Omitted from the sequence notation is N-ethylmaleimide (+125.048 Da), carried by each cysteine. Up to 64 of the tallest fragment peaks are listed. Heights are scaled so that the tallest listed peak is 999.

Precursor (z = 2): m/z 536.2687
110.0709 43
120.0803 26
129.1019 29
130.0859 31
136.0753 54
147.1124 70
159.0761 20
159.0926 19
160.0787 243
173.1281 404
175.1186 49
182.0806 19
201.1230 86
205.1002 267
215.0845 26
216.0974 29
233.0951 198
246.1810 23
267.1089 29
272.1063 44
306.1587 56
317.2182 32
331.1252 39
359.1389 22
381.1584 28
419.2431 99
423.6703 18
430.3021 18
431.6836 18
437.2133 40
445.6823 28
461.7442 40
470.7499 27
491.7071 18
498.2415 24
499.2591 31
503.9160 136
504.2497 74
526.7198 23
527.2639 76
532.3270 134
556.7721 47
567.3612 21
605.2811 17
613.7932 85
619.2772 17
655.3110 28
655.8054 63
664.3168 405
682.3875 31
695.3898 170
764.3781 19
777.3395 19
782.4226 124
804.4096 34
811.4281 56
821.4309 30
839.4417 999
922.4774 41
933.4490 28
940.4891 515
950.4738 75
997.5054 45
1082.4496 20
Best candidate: MTGSYLLMR [99%]
Monoisotopic mass: 1070.5253 Da
Error: -2.3 ppm
Share of listed intensity explained: 54%
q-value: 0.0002
Order taken from the database: none
Identified fragments: 175.1186 y1, 306.1587 y2, 419.2431 y3, 532.3270 y4, 695.3898 y5, 782.4226 y6, 839.4417 y7, 940.4891 y8, 470.7499 y8^2, 233.0951 b2, 821.4309 y7-H2O, 922.4774 y8-H2O, 461.7442 y8-H2O^2, 215.0845 b2-H2O, 272.1063 b3-H2O, 359.1389 b4-H2O, 205.1002 a2, 527.2639 p-H2O^2, 159.0761 int TG, 136.0753 imm Y

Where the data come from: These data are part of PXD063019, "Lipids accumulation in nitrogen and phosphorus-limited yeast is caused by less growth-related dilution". The study's record names Yarrowia lipolytica and Rhodotorula toruloides. Enzymatic digestion was performed using trypsin. Dissociation method: HCD.